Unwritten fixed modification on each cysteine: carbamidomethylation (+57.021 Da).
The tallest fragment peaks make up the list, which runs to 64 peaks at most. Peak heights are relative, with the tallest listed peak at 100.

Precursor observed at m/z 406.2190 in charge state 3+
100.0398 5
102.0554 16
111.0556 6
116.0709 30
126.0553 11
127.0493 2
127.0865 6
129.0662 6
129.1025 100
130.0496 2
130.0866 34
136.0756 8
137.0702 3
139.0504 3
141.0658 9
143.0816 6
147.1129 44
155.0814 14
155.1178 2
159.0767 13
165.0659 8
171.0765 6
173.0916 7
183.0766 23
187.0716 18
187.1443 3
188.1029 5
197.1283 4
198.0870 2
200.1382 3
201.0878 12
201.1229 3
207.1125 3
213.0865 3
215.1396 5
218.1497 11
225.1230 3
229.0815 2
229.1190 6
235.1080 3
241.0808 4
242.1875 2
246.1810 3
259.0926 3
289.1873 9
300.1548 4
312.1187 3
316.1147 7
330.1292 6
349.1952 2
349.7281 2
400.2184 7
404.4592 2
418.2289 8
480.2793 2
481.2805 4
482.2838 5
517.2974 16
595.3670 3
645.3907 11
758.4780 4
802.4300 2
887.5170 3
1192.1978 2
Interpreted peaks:
mz,ion
147.11,y_1+
218.15,y_2+
289.19,y_3+
418.23,y_4+
517.30,y_5+
645.39,y_6+
758.48,y_7+
887.52,y_8+
201.09,b_2+
330.13,b_3+
400.22,b_7++
129.10,y_1-H2O+
130.09,y_1-NH3+
200.14,y_2-H2O+
201.12,y_2-NH3+
183.08,b_2-H2O+
312.12,b_3-H2O+
116.07,a_1+
173.09,a_2+
143.08,internal-AA
159.08,internal-GE-CO
187.07,internal-GE
229.12,internal-VE
241.08,internal-EE-H2O
242.19,internal-IK
259.09,internal-EE
300.15,internal-VEA
316.11,internal-GEE
102.06,E immonium
Best match: [+42.0106]-TGEEIKVEAAK (85%)
PTMs: acetylation on the N-terminus
Elemental formula: C52H89N13O20
Calculated mass: 1215.6347 Da
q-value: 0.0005
From protein: DNA-binding protein HU family (hupB2, Q0K5I0)
Position in protein: 66-76
Species: Cupriavidus necator
Neutral mass: 1215.635 Da
Stretches of unproven order: T1-G2

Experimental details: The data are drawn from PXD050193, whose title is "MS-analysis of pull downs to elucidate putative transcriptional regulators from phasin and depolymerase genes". Source organism: Cupriavidus necator H16. Recorded for this sample: strain: Re2058/pCB113 (derived from H16); material: promoter pull-down eluate from crude protein extract; medium: mineral salts medium with canola oil and urea; treatment: promoter DNA pull-down. Proteolysis was carried out with trypsin. MS instrument: Q Exactive HF. These are deconvoluted peaks, so an ion of higher charge, the precursor included, can appear at its 1+ m/z.